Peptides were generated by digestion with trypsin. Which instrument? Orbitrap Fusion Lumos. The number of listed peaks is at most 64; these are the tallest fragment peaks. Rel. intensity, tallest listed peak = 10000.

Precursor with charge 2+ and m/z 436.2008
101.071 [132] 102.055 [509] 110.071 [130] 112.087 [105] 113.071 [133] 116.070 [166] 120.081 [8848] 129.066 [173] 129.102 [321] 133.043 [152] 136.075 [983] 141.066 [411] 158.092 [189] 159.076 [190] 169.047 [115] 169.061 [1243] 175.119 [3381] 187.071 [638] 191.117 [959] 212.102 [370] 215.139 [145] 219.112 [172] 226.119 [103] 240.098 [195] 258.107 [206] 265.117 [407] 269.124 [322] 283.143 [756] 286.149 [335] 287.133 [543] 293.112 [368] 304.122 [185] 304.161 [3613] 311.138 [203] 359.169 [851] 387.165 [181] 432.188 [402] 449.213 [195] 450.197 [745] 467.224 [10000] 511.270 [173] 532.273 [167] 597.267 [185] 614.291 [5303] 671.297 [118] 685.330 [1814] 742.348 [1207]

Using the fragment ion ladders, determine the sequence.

With a charge of 2+, the precursor at m/z 436.2008 amounts to 870.387 Da as a neutral molecule.

The y series goes from the C-terminus, and its starting value is water plus a proton (19.018):
y1 175.119: +156.101 = R
y2 304.161: +129.042 = E
y3 467.224: +163.063 = Y
y4 614.291: +147.067 = F
y5 685.330: +71.039 = A
y6 742.348: +57.018 = G
What remains between the final y ion and the whole peptide (MH+)? 129.05 = E

b series, read from the N-terminus, beginning at a proton (1.007):
b(n) 187.071: +186.064 = a gap consistent with W, or A + D, or E + G
b(n) 258.107: +71.036 = A

Answer: the peptide is EGAFYER, with calculated mass 870.387 Da.

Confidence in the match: 0.99
Peak identities: 101.07 -> internal GA-CO, 102.06 -> a1, 112.09 -> imm R-NH3, 120.08 -> imm F, 129.07 -> internal GA, 136.08 -> imm Y, 158.09 -> y1-NH3, 159.08 -> a2, 169.06 -> b2-H2O, 175.12 -> y1, 187.07 -> b2, 191.12 -> internal AF-CO, 219.11 -> internal AF, 240.10 -> b3-H2O, 258.11 -> b3, 265.12 -> internal YE-CO, 283.14 -> internal FY-CO, 286.15 -> y2-H2O, 287.13 -> y2-NH3, 293.11 -> internal YE, 304.16 -> y2, 311.14 -> internal FY, 387.17 -> b4-H2O, 449.21 -> y3-H2O, 450.20 -> y3-NH3, 467.22 -> y3, 597.27 -> y4-NH3, 614.29 -> y4, 685.33 -> y5, 742.35 -> y6